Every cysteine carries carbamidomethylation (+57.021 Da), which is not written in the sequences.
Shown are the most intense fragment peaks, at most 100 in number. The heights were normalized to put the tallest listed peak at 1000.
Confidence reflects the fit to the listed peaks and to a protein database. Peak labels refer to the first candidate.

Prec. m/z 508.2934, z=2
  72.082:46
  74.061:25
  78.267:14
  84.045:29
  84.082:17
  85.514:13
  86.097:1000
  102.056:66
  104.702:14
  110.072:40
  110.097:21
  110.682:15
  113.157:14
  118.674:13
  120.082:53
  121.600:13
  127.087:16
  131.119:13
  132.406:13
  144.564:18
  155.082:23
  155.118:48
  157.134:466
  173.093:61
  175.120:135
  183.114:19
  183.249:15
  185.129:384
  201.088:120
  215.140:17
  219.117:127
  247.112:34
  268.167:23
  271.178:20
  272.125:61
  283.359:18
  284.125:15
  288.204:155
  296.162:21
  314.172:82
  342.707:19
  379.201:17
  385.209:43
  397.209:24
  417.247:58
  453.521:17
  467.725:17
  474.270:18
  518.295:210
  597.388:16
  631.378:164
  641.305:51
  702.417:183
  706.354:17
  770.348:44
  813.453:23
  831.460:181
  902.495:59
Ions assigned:
mz,ion
175.120,y(1)
288.204,y(2)
417.247,y(3)
518.295,y(4)
631.378,y(5)
702.417,y(6)
831.460,y(7)
902.495,y(8)
185.129,b(2)
314.172,b(3)
385.209,b(4)
271.178,y(2)-17
342.707,y(6)-18^2+
813.453,y(7)-18
296.162,b(3)-18
157.134,a(2)
173.093,internal AE-28
201.088,internal AE
215.140,internal LT
272.125,internal AEA
74.061,T immonium
84.045,E-18 immonium
86.097,L/I immonium
102.056,E immonium
Top hit: LAEALTELR
Conf.: 0.99
Theoretical neutral mass: 1014.5710 Da
Error: +1.3 ppm
Explained intensity: 80%
Cleavages seen: 8 of 8
Protein match: Lamin A/C (LOC127367327, A0A8C4EMZ1)
Observed mass: 1014.572 Da
Order taken from the database: none

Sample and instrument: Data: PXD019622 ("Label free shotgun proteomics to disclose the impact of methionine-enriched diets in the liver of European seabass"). Sample species: Dicentrarchus labrax. The sample: material: liver; time: 85 days of feeding. The enzyme used for digestion was trypsin. Recorded on Q Exactive.